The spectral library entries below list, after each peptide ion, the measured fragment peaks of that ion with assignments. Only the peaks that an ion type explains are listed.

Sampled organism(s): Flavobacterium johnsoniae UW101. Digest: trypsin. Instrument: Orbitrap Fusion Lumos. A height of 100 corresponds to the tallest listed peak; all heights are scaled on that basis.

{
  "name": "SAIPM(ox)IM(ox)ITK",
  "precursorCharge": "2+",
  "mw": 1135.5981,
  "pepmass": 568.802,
  "mass": [129.101,130.085,131.081,147.112,159.076,230.149,248.159,272.159,358.177,361.242,374.211,401.228,408.159,424.221,433.227,444.279,457.770,489.769,505.212,508.277,557.362,618.295,621.360,704.396,719.342,768.393,801.448,847.441,865.446,914.532,978.528],
  "intensity": [6.6,3.5,14.4,8.8,24.8,1.4,6.1,7.8,8.6,3.0,1.4,55.9,1.5,3.3,75.6,5.6,1.2,2.9,13.0,7.6,6.2,10.6,14.6,12.1,4.2,11.8,100.0,2.7,66.8,2.2,1.8],
  "assignment": ["y1-H2O+","y1-NH3+","a2+","y1+","b2+","y2-H2O+","y2+","b3+","int. IPM(ox)","y3+","int. IM(ox)I","y7-CH4SO++","int. M(ox)IM(ox)","y7-H2O++","y7++","y4-CH4SO+","y8-CH4SO++","y8++","int. PM(ox)IM(ox)","y4+","y5-CH4SO+","int. PM(ox)IM(ox)I","y5+","y6-CH4SO+","int. PM(ox)IM(ox)IT","y6+","y7-CH4SO+","y7-H2O+","y7+","y8-CH4SO+","y8+"]
}
Confidence: very strong

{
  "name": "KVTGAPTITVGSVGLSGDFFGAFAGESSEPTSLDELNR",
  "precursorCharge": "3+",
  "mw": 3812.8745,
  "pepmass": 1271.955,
  "mass": [171.111,175.118,201.122,258.144,260.086,276.133,289.161,329.181,347.170,402.244,413.239,429.277,457.275,531.286,646.312,740.462,759.396,768.457,846.424,869.505,947.475,968.575,1027.508,1044.526,1094.620,1112.615,1173.562,1211.690,1260.598,1268.727,1347.630,1381.798,1533.690,1604.729,1751.795,1879.850],
  "intensity": [4.5,11.1,4.5,3.9,3.8,7.2,8.5,4.3,4.6,10.8,5.0,5.2,8.9,29.9,14.5,4.1,5.4,10.9,13.6,5.7,6.9,9.8,10.9,100.0,5.5,5.8,8.6,8.5,18.7,6.2,27.2,5.5,26.5,20.3,12.3,7.0],
  "assignment": ["int. GL","y1+","int. VT","int. VTG","int. SGD","int. FGA","y2+","int. VTGA","int. GAFA","y3+","int. PTIT","a5+","b5+","y4+","y5+","a8+","y6+","b8+","y7+","b9+","y8+","b10+","y9-NH3+","y9+","b12-H2O+","b12+","y10+","b13+","y11+","b14+","y12+","b15+","y14+","y15+","y16+","y18+"]
}
Confidence: very strong